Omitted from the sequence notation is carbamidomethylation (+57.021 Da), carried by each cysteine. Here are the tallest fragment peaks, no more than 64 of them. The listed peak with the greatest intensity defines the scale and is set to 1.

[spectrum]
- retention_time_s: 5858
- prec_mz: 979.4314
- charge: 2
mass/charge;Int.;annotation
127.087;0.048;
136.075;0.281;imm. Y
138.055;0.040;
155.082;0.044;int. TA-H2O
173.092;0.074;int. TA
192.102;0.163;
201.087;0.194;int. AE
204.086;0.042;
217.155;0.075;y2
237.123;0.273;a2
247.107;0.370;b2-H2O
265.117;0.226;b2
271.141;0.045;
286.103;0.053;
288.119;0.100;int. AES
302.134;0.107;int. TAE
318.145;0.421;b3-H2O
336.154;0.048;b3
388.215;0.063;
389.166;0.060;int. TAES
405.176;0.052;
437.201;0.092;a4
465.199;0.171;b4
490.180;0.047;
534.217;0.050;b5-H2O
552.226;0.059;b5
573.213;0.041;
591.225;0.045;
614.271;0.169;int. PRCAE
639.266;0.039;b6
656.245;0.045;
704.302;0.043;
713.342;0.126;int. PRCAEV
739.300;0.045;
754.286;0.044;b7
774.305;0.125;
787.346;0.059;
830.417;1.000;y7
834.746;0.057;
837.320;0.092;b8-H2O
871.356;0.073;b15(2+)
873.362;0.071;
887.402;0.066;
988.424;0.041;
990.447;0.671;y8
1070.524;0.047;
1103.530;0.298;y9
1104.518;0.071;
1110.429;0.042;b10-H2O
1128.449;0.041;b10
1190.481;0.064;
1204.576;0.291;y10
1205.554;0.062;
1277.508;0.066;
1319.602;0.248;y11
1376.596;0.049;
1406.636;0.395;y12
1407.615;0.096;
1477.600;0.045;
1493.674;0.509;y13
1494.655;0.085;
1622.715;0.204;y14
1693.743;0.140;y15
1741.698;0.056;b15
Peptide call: YTAESSDTLCPRCAEVV - 0.99
Modifications: only the fixed ones
Chemical formula: C80H128N22O31S2
Calculated mass: 1956.8557 Da
Precursor mass error: -3.8 ppm
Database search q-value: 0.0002
Source protein: Isoleucine--tRNA ligase, mitochondrial (IARS2, Q9NSE4)
Location: 993-1009
Taxon: Homo sapiens
Cleavage: one end was not made by the enzyme
Order taken from the database: Y1-T2, P11-E15

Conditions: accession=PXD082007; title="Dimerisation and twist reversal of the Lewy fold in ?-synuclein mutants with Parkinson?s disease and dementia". Derived from Homo sapiens. Recorded for this sample: material: brain; extract: sarkosyl-insoluble fraction; method: label-free LC-MS/MS, Q Exactive Plus. Proteolysis: trypsin. The fragmentation method was HCD.